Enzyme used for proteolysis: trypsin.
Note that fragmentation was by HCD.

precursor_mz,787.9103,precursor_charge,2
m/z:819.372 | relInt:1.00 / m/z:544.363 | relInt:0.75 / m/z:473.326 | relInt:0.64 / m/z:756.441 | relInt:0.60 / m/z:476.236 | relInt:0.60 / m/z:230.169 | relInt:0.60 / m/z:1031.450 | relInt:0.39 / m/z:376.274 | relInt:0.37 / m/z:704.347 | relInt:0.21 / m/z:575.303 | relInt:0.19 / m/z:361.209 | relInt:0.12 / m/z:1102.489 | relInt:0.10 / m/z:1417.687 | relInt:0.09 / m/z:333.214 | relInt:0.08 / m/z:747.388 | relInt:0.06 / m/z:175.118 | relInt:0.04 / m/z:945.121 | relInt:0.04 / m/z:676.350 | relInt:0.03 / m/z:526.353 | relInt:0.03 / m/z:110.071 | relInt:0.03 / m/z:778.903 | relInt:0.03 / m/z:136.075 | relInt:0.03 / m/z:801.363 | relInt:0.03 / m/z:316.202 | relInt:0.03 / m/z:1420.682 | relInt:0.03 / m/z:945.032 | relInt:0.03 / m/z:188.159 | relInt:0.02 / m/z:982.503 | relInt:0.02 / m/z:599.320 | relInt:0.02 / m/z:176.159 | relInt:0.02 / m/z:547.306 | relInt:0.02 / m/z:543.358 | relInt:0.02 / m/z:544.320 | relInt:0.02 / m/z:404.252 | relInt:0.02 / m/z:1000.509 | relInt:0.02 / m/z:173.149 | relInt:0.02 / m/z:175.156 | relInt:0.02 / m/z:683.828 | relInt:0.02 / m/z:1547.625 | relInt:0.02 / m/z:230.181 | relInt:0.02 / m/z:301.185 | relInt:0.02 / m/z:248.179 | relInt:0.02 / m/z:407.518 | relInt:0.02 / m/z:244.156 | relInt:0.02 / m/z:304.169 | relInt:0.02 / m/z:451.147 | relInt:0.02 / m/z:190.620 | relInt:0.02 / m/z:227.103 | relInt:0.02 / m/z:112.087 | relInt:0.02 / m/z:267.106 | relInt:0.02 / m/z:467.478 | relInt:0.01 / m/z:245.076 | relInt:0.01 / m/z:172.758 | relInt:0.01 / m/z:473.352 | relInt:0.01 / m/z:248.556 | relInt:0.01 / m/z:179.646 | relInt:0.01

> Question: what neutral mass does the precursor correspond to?
It comes to 1573.806 Da, via (m/z − 1.00728) × 2.

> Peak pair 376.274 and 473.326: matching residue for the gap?
The spacing comes out at 97.052. That corresponds to proline (P), residue mass 97.053.

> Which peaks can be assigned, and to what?
230.17 -> tag ion, 245.08 -> int(ED), 333.21 -> a1, 361.21 -> b1, 376.27 -> y1, 473.33 -> y2, 476.24 -> b2, 526.35 -> y3-H2O, 544.36 -> y3, 547.31 -> a3, 575.30 -> b3, 676.35 -> a4, 704.35 -> b4, 756.44 -> y5, 778.90 -> prec-H2O++, 801.36 -> b5-H2O, 819.37 -> b5, 982.50 -> y7-H2O, 1000.51 -> y7, 1031.45 -> b7, 1102.49 -> b8

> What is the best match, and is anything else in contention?
[TMT6plex]-MDVEDPDAPK[TMT6plex]
Conf.: almost certain, 99%
Could also be: none

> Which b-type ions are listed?
b1, b2, b3, b4, b5, b7 and b8.